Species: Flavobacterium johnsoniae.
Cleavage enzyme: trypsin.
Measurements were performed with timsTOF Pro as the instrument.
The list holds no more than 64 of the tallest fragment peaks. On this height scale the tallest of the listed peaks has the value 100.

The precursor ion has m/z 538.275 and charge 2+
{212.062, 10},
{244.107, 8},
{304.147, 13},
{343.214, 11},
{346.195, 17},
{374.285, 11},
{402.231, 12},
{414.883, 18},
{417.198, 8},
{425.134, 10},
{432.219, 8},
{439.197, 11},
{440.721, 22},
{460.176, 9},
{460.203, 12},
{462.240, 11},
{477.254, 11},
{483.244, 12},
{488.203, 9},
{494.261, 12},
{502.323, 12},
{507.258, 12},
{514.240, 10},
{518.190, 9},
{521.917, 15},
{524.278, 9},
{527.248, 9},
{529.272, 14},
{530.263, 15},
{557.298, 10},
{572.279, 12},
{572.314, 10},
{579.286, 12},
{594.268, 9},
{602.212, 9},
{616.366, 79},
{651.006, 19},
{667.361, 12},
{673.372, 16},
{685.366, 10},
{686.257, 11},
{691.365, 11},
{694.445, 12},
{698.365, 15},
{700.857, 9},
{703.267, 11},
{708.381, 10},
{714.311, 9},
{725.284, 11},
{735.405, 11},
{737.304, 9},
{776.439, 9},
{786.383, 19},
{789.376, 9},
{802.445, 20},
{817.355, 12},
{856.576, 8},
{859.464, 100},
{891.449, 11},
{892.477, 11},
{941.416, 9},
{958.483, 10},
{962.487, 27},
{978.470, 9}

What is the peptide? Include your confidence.
TDGWNEILK
Confidence in the match: 99%

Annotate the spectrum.
502.323: y4; 616.366: y5; 802.445: y6; 859.464: y7; 703.267: b6; 529.272: precursor-H2O++

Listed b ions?
b6.